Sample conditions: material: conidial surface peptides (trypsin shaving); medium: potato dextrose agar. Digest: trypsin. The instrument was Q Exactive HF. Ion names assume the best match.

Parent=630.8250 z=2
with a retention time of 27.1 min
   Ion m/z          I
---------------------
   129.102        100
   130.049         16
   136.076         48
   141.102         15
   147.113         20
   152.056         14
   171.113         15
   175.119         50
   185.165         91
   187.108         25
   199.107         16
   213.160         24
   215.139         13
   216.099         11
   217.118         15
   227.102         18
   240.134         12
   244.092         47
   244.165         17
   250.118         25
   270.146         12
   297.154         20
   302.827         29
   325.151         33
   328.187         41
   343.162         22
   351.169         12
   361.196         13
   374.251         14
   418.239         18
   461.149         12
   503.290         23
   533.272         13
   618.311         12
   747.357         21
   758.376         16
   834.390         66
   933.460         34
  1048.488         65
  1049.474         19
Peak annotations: 175.12 = y1 +R, 374.25 = y3 +KA, 503.29 = y4 +E, 618.31 = y5 +D, 747.36 = y6 +E, 834.39 = y7 +S, 933.46 = y8 +V, 1048.49 = y9 +D, 213.16 = b2 +LV, 328.19 = b3 +D, 185.17 = a2, 187.11 = internal VS, 461.15 = internal SEDE
Best hit: LVDVSEDEKAR - 0.99
Elemental formula: C52H89N15O21
Theoretical neutral mass: 1259.6357 Da
Intensity explained: 44%
Bond coverage: 8 of 10
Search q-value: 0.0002
Observed mass: 1259.635 Da
Order not fixed by the main ion series: L1-V2, K9-A10